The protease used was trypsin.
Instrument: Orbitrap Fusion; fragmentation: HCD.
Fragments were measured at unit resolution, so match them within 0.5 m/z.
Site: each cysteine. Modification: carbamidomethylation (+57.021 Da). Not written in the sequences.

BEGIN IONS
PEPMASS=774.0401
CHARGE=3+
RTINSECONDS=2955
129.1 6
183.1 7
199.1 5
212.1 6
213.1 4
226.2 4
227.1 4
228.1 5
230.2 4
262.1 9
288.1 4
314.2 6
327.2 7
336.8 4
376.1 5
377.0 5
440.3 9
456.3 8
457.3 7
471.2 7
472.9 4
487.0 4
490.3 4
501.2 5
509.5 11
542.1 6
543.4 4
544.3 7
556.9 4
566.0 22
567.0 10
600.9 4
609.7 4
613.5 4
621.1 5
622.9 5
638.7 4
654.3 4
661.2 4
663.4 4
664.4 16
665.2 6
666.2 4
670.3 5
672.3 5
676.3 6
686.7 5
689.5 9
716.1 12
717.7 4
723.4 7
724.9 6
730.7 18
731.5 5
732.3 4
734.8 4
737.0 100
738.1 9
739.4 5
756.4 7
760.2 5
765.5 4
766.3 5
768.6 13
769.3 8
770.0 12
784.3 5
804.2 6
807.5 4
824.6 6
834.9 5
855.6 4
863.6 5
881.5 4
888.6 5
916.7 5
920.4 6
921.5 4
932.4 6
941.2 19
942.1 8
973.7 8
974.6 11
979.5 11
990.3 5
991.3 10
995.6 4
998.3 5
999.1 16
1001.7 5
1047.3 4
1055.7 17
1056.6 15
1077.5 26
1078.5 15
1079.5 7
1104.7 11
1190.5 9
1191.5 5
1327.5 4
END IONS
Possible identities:
  LPNDSQQPIHISADDAQLDDK (99%)
Modified residues: none
Precursor mass error: +0.3 ppm
Share of listed intensity explained: 24%
Bond coverage: 9 of 20
Peptide ends: one end was not made by the enzyme
Stretches of unproven order: L1-P2, N3-D4, S5-Q7, P8-I9, S12-D15, A16-Q17, L18-D19, D20-K21
Peak assignments:
* 129.1 = y1-H2O
* 183.1 = a2
* 262.1 = y2
* 440.3 = b4
* 490.3 = y4
* 566.0 = b10^2
* 664.4 = y12^2
* 672.3 = y6-NH3
* 689.5 = y6
* 769.3 = y14^2
* 941.2 = y17^2
* 1055.7 = y19^2
* 1077.5 = y10
* 1078.5 = y10 M+1
* 1190.5 = y11
* 1191.5 = y11 M+1
* 1327.5 = y12